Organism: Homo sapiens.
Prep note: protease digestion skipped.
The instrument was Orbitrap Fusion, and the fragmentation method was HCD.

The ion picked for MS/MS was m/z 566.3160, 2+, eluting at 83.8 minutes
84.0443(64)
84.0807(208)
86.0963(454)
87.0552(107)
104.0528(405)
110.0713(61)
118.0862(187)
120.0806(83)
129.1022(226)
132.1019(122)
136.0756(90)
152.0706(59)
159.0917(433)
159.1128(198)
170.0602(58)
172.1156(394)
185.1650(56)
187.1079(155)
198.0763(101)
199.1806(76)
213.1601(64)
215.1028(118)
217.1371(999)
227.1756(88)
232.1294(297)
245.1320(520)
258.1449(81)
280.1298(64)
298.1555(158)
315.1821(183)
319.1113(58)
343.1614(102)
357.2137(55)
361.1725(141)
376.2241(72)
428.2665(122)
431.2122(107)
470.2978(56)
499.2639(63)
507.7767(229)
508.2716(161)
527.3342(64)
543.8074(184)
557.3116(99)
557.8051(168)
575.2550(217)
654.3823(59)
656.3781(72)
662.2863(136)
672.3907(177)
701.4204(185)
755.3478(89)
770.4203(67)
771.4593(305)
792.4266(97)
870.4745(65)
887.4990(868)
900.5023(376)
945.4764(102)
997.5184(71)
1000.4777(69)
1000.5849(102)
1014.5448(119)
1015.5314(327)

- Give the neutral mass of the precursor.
  First m/z − 1.00728, then × 2: 1130.617 Da.

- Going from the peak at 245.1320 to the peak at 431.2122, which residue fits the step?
  Between the peaks lies a gap of 186.0802, matching tryptophan (W), for which the residue mass is 186.0793.

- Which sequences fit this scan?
  MLWKLVENV, 0.99

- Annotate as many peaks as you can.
  118.09 [y1] | 232.13 [y2] | 361.17 [y3] | 701.42 [y6] | 887.50 [y7] | 1000.58 [y8] | 245.13 [b2] | 431.21 [b3] | 672.39 [b5] | 771.46 [b6] | 900.50 [b7] | 1014.54 [b8] | 507.78 [b8(2+)] | 215.10 [y2-NH3] | 343.16 [y3-H2O] | 870.47 [y7-NH3] | 654.38 [b5-H2O] | 997.52 [b8-NH3] | 499.26 [b8-NH3(2+)] | 217.14 [a2] | 557.31 [precursor-H2O(2+)] | 557.81 [precursor-NH3(2+)] | 185.17 [internal LV-CO] | 213.16 [internal LV] | 315.18 [internal WK] | 428.27 [internal LWK] | 470.30 [internal KLVE] | 527.33 [internal WKLV] | 84.04 [Imm-E-H2O] | 84.08 [Imm-K-NH3] | 86.10 [Imm-L/I] | 87.06 [Imm-N] | 104.05 [Imm-M] | 159.09 [Imm-W]

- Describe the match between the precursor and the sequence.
  By calculation the m/z is 566.3152, which means an error of +1.5 ppm.

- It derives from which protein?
  Transcription factor AP-2-beta (TFAP2B, Q92481), residues 12 to 20.

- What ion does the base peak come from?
  The m/z 217.1371 peak is a2, meaning the first 2 residues (ML), charge 1+, minus CO.

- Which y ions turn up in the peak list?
  y1, y2, y3, y6, y7 and y8.